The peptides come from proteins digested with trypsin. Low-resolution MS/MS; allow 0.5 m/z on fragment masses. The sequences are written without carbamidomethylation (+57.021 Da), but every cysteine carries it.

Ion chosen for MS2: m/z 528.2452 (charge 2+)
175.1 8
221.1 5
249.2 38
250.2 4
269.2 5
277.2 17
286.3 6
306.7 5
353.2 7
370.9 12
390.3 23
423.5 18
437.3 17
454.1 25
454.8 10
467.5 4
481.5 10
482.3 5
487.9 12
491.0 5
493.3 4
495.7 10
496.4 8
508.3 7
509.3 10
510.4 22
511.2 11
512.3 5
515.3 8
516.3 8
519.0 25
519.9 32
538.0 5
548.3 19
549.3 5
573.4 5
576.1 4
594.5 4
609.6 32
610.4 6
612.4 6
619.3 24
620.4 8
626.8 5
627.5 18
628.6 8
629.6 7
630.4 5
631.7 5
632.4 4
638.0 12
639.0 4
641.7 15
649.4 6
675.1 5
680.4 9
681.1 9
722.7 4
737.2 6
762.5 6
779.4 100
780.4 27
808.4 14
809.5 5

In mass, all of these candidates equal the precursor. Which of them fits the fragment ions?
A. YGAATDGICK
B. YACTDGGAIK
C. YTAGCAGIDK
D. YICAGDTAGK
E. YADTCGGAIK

Answer: D
b and y ions matched in the spectrum: 2 for A, 1 for B, 1 for C, 9 for D and 1 for E.

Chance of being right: 99%
Ion assignments: 548.3 -> y6, 619.3 -> y7, 779.4 -> y8, 390.3 -> y8²⁺, 277.2 -> b2, 437.3 -> b3, 508.3 -> b4, 680.4 -> b6, 249.2 -> a2, 549.3 -> y6+i, 620.4 -> y7+i, 780.4 -> y8+i